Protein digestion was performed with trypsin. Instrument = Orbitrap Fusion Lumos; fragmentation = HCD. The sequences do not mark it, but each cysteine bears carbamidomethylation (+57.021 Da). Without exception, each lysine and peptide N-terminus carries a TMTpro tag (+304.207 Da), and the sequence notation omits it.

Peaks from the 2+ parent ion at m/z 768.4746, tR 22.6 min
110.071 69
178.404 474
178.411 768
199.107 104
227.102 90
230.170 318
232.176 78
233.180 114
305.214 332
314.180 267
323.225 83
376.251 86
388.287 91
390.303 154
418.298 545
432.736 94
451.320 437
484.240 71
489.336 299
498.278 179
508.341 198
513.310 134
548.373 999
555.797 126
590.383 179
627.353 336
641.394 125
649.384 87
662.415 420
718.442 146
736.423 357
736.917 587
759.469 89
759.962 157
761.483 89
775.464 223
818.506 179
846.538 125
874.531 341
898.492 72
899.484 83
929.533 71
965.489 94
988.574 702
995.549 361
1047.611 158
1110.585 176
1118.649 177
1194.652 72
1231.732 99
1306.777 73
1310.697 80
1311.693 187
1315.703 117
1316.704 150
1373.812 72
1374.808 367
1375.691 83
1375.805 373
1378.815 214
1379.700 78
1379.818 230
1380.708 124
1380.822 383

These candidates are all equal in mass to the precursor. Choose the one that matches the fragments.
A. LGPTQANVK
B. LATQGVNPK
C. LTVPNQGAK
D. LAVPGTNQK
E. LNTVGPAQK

Answer: B

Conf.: near certain, 99%
Annotated peaks: 451.320 y1, 548.373 y2, 662.415 y3, 761.483 y4, 818.506 y5, 1047.611 y7, 1118.649 y8, 418.298 b1, 489.336 b2, 590.383 b3, 718.442 b4, 775.464 b5, 874.531 b6, 988.574 b7, 929.533 y6-NH3, 390.303 a1, 846.538 a6, 759.469 parent-H2O²⁺, 759.962 parent-NH3²⁺, 305.214 tag ion